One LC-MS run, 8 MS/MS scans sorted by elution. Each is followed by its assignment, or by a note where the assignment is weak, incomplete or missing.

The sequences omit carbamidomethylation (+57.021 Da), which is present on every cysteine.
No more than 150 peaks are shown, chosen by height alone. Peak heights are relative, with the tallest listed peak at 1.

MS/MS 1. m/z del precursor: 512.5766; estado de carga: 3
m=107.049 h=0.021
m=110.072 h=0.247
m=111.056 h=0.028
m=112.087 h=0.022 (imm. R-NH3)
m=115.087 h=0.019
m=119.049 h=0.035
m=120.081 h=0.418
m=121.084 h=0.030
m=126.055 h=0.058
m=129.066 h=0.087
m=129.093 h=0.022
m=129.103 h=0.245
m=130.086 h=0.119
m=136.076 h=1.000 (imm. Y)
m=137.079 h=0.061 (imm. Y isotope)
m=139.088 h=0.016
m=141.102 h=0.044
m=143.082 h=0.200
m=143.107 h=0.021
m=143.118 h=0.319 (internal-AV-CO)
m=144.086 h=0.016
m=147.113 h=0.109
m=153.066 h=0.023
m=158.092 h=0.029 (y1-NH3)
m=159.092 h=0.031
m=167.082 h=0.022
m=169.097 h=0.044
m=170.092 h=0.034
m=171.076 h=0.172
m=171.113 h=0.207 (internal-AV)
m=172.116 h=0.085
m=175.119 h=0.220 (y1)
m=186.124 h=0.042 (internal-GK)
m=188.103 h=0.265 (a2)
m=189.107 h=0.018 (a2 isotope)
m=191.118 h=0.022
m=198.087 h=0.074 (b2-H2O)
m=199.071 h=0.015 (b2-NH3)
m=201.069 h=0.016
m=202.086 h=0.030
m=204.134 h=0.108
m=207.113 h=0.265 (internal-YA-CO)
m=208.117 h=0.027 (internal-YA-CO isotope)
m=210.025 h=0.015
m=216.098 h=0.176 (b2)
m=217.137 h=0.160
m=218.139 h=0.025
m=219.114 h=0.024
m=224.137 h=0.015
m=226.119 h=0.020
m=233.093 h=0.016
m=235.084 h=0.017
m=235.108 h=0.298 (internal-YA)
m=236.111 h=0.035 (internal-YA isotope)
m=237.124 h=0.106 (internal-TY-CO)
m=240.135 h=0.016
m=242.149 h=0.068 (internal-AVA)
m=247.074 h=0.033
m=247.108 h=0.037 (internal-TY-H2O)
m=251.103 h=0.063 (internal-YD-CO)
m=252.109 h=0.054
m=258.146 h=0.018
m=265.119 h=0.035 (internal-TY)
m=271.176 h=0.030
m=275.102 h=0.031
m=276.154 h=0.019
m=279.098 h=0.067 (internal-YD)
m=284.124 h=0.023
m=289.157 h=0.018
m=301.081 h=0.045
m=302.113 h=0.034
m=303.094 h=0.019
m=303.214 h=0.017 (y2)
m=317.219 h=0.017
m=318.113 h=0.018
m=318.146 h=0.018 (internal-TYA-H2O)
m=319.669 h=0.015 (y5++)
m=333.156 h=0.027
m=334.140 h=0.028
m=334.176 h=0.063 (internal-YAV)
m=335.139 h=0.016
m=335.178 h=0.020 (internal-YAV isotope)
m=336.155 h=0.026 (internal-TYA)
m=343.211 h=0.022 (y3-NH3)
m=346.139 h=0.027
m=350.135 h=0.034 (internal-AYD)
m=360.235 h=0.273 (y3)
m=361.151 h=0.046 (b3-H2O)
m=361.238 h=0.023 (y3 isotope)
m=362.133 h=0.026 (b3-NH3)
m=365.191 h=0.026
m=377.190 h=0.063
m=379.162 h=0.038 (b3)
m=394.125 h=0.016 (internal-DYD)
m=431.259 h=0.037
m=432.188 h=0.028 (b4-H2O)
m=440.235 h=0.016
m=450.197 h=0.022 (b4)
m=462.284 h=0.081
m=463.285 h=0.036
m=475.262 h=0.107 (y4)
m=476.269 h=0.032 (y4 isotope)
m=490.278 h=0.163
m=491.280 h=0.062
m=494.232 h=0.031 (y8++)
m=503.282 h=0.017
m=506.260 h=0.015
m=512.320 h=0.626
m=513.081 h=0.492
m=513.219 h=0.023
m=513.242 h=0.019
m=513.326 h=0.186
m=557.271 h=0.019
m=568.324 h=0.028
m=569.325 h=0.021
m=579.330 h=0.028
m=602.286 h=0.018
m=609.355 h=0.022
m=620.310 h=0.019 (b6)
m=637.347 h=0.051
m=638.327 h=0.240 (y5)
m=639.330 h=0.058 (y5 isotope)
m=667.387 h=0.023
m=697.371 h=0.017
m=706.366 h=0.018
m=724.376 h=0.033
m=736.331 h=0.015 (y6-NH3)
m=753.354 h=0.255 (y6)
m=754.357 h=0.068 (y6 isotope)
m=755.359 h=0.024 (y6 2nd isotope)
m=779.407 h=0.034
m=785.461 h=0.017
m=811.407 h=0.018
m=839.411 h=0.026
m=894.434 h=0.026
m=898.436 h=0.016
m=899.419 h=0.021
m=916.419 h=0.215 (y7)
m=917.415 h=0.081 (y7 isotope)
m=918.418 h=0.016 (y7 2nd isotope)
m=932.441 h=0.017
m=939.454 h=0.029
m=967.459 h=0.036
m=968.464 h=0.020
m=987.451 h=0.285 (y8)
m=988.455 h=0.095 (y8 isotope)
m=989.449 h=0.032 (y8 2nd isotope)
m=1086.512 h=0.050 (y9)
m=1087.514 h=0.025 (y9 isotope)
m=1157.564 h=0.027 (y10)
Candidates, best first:
- NTYAVAYDYDGKR (confidence 99%)
Looks chimeric with: RYGIFSNEHNIGK, charge 3, m/z 512.26; its peaks: y1 147.113, y2 204.134, y3 317.219, y4 431.259, b4 490.278, y5 568.324, b5 637.347, b6 724.376, y7 811.407, y8 898.436, b8 967.459

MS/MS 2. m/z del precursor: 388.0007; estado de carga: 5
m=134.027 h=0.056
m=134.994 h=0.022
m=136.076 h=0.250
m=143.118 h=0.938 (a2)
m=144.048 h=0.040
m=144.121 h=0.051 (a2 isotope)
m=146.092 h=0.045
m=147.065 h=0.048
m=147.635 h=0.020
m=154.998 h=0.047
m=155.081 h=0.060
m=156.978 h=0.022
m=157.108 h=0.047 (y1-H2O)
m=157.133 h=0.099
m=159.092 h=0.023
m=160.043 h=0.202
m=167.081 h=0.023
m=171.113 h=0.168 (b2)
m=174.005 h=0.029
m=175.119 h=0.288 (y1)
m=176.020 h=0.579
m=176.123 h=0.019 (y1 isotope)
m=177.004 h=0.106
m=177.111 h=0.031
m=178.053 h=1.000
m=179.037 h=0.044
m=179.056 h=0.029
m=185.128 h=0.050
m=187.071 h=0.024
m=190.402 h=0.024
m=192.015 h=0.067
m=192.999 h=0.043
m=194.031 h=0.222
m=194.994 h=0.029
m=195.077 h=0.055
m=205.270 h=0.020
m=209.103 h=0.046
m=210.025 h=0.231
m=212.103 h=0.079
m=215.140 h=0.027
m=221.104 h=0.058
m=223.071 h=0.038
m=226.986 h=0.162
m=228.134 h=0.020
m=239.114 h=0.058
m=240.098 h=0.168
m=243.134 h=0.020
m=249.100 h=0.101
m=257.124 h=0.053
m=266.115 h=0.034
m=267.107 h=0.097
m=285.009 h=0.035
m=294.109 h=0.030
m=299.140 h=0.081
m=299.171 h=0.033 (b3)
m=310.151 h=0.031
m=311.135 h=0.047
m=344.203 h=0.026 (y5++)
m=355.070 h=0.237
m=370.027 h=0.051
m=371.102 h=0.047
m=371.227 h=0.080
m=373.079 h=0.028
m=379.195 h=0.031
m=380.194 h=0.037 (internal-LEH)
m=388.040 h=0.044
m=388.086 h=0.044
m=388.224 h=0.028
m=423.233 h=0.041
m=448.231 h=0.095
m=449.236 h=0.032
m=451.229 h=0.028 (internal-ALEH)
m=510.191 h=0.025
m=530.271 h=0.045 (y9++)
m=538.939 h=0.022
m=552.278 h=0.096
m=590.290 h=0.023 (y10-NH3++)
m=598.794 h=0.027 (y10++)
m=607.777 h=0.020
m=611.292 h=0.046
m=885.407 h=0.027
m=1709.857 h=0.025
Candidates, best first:
- AVQQALEHAADDAERRR (confidence 90%)

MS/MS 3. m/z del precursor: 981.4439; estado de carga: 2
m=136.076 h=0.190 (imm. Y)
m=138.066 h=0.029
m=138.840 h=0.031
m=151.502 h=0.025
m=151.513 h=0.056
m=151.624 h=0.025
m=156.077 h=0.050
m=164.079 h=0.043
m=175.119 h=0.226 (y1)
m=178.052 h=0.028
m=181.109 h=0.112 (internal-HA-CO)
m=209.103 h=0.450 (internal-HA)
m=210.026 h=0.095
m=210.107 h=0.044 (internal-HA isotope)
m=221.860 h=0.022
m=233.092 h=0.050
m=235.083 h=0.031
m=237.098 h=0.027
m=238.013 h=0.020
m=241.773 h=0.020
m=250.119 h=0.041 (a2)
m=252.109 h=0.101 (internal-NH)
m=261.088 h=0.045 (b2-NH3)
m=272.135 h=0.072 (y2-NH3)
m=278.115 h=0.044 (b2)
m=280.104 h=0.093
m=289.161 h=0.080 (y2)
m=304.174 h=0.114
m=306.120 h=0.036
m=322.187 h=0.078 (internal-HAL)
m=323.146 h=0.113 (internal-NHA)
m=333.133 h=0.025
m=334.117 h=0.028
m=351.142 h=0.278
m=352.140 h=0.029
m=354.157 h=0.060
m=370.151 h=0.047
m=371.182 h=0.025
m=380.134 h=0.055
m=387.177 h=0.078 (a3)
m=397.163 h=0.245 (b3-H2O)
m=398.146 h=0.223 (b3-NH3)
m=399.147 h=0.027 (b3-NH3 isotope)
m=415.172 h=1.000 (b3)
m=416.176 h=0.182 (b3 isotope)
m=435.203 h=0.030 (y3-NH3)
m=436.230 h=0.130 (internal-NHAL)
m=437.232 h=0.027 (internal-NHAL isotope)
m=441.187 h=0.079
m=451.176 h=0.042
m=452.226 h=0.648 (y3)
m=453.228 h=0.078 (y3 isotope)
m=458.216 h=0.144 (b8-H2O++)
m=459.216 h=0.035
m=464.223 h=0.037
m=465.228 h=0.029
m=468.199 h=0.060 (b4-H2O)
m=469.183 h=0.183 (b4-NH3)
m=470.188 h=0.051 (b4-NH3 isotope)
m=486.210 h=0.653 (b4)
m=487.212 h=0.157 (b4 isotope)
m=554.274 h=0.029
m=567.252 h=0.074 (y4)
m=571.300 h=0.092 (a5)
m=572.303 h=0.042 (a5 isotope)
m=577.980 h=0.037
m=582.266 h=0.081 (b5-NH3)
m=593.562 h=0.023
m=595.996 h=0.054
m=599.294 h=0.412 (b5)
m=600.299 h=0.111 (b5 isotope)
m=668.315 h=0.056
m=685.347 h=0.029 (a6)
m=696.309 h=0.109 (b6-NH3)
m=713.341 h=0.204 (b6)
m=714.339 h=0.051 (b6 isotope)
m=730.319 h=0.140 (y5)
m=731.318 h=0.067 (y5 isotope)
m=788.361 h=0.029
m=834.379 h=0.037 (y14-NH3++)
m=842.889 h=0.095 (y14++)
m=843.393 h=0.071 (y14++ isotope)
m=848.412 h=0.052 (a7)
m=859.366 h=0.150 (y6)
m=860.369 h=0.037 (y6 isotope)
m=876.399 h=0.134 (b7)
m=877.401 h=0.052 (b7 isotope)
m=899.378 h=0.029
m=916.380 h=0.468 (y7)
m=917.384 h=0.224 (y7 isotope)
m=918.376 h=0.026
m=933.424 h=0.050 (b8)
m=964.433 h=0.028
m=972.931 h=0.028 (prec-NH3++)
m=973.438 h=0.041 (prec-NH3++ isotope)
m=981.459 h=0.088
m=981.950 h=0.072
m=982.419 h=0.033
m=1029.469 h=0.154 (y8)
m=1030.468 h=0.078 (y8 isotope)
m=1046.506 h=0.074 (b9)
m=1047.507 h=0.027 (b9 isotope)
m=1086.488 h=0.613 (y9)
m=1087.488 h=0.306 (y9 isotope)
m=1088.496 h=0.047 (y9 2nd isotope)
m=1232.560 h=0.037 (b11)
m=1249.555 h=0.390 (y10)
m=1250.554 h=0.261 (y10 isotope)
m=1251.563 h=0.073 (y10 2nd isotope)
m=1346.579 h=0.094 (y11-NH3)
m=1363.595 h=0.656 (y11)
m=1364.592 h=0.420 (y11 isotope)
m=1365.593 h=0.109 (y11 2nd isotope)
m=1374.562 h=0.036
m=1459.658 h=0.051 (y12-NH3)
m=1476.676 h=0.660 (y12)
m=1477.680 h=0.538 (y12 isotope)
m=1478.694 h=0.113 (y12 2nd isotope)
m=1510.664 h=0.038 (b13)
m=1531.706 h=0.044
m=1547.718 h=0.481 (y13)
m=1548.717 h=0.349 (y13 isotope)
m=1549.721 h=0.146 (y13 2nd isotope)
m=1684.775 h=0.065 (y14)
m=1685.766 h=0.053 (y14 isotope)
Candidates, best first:
- YNHALNYGIGEYDYNR (confidence 99%)

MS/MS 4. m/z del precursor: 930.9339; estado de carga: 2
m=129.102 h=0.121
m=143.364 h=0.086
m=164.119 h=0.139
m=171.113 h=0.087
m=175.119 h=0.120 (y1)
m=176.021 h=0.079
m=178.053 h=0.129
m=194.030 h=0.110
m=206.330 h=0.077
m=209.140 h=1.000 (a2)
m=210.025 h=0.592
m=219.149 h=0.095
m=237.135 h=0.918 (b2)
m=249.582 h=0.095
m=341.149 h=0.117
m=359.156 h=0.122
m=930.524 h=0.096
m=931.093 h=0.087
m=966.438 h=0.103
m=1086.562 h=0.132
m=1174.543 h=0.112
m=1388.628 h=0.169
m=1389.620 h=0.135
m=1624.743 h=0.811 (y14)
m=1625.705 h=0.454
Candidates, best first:
- HVPEDESLDAYTESLR (confidence 60%)

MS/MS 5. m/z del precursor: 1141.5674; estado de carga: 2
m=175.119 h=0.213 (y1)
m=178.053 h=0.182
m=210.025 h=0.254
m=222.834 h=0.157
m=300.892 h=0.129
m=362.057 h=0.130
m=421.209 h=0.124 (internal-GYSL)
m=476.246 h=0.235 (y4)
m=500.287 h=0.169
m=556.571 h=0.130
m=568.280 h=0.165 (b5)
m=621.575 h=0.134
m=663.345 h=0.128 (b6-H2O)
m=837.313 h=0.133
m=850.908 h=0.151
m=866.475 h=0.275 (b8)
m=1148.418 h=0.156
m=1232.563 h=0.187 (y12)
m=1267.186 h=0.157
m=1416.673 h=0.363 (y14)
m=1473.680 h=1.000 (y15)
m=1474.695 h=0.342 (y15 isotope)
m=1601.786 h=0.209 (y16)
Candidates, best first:
- FGYSLLKGPSPDASVTADDSVR (confidence 90%)

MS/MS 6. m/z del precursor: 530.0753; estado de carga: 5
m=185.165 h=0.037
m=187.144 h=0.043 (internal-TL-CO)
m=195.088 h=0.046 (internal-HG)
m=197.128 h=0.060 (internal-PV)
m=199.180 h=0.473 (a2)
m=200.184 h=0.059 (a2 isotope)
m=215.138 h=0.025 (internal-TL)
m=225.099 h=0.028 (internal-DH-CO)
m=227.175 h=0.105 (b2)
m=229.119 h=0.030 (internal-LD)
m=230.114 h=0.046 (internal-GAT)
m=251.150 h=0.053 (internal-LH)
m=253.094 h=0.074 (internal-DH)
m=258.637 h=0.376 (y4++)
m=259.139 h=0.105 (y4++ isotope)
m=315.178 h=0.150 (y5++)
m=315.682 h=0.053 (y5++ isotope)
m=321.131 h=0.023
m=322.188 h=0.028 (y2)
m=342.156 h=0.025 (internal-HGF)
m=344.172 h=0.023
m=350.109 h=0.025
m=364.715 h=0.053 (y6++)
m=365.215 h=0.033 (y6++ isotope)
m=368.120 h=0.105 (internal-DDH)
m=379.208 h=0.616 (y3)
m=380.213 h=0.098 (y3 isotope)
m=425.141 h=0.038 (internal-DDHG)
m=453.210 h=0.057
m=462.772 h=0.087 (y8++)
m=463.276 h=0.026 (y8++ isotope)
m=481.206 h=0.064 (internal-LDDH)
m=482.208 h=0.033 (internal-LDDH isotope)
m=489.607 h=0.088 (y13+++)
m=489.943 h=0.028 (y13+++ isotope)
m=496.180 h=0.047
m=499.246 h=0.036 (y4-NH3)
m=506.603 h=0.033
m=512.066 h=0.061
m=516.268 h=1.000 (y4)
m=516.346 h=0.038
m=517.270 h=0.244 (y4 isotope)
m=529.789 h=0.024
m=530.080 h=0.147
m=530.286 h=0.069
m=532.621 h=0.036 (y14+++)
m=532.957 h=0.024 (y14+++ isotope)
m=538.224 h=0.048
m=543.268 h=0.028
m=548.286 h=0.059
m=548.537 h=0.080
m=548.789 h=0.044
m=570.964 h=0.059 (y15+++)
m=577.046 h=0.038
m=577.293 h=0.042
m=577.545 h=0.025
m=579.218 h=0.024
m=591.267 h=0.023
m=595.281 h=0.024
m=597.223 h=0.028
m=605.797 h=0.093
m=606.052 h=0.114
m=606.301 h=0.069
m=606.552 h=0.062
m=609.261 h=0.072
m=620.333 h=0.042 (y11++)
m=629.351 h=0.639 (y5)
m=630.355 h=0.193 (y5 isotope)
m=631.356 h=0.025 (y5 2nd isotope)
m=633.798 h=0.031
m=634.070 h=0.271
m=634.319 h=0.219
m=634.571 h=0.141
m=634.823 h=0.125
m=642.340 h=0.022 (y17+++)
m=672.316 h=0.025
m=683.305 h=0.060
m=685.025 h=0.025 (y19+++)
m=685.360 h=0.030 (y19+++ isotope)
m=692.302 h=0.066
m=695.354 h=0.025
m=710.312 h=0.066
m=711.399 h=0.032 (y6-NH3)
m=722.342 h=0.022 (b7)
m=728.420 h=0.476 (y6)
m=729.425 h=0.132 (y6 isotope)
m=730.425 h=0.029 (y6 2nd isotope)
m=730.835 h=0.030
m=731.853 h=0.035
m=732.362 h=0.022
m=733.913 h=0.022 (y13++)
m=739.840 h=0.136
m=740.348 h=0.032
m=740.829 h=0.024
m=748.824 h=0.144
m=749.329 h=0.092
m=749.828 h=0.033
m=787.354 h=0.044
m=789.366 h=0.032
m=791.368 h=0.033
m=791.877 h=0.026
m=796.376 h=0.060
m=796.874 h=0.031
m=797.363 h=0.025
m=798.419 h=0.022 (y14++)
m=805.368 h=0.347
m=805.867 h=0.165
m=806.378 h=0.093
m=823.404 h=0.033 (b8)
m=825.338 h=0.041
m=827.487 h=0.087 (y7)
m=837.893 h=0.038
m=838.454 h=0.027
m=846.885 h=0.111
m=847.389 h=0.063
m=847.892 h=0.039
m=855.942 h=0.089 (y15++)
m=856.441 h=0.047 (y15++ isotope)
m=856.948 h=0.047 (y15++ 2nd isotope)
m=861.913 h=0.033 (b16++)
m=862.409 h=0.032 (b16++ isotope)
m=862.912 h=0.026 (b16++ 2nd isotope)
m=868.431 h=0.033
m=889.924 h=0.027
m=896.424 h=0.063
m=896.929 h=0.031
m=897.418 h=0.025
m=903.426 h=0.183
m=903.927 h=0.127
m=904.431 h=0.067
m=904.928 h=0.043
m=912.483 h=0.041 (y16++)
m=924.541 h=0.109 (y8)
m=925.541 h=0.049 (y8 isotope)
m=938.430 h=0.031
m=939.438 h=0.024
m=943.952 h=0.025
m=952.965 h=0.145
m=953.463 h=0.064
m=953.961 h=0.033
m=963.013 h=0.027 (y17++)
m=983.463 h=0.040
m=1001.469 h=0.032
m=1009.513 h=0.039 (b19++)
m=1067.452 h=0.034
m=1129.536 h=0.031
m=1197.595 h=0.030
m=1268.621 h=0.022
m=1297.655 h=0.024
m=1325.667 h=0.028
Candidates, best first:
- ILDDHGATLDEARPSMPVVLHGFR (confidence 99%)

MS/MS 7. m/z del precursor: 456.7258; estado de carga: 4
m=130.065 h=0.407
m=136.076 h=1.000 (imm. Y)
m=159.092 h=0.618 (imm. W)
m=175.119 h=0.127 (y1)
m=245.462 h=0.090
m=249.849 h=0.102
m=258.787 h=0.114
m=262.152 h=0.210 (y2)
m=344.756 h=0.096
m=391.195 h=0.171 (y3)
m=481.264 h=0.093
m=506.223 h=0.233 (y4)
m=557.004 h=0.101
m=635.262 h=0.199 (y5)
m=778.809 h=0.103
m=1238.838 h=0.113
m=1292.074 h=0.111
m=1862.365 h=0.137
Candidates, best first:
- KRGWLAQWYEDESR (confidence 90%)

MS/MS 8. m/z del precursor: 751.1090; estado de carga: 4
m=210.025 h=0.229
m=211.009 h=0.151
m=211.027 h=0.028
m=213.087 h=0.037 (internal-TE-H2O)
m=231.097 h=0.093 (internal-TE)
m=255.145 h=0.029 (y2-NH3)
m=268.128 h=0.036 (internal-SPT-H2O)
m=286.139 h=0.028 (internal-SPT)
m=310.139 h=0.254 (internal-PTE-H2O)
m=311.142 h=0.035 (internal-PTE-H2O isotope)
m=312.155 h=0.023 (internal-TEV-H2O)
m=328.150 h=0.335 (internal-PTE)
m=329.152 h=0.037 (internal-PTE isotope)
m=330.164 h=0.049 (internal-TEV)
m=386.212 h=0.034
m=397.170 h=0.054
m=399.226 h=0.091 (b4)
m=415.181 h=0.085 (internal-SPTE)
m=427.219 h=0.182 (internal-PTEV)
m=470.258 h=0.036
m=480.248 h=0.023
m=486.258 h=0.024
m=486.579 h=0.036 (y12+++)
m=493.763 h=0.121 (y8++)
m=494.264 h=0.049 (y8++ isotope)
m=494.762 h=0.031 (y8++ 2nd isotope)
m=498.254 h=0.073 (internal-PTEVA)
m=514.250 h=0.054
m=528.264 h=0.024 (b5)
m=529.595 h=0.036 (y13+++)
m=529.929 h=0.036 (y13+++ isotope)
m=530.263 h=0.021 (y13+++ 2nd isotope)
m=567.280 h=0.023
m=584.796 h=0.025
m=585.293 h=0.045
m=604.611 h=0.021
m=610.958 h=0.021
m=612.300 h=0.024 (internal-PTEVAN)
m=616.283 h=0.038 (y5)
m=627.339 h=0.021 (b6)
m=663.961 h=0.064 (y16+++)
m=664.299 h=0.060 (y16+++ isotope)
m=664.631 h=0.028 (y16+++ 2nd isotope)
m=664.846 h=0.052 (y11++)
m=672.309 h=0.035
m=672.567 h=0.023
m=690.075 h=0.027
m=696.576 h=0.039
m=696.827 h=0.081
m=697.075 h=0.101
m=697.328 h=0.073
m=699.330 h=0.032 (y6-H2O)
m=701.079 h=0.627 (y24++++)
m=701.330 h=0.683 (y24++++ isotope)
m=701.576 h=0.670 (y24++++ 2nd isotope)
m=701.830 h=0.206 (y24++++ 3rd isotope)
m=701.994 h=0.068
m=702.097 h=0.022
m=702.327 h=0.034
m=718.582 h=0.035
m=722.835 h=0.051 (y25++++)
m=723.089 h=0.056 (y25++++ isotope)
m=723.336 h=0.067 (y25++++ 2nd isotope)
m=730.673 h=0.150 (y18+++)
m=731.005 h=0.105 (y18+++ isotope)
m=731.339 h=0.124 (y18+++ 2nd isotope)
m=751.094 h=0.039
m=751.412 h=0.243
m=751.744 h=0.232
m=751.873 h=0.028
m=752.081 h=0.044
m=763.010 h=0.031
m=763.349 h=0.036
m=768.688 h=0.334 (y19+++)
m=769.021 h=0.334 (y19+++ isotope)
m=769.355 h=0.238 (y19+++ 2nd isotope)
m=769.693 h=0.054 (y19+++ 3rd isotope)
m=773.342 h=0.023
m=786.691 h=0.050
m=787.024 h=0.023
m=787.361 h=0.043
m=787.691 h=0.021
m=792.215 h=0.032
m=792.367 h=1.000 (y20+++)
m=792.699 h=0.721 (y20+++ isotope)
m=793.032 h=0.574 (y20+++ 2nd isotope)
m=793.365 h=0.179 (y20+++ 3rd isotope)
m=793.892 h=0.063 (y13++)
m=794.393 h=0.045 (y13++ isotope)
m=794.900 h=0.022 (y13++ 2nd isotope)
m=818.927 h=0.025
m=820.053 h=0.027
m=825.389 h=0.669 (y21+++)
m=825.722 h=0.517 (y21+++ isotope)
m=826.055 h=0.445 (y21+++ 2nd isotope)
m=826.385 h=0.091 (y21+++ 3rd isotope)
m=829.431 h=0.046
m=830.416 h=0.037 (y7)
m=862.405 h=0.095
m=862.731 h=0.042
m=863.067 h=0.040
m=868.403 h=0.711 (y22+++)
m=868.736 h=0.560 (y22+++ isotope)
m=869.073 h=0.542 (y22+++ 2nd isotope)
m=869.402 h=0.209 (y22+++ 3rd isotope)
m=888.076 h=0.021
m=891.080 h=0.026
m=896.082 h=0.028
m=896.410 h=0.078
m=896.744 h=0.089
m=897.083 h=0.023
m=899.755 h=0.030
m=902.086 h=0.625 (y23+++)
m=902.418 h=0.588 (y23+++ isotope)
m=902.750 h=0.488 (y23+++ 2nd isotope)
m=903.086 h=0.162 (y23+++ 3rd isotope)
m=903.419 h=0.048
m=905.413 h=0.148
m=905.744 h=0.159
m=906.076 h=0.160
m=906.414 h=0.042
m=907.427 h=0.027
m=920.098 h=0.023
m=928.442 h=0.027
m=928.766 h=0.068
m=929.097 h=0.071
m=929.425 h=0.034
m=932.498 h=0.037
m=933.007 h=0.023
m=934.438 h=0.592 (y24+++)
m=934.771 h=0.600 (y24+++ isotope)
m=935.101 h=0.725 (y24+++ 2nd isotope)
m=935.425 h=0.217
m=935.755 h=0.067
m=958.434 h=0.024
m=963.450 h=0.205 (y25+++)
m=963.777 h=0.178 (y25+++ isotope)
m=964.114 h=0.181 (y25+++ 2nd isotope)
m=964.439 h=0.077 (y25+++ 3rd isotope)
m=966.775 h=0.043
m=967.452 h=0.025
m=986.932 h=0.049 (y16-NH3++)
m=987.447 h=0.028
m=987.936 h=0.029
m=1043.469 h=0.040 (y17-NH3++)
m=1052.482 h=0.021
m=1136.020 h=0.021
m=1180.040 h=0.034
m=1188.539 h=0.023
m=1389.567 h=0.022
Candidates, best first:
- ISPTEVANSICQDEERADRLTPCSPR (confidence 99%)

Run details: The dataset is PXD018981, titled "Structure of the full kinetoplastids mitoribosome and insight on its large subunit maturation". Species listed for the study: Leishmania tarentolae and Trypanosoma cruzi cruzi. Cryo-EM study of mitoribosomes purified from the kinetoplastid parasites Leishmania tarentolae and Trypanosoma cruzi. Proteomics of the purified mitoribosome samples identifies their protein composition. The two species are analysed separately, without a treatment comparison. Protease used: trypsin. The instrument in this experiment was Q Exactive; ions were fragmented by HCD.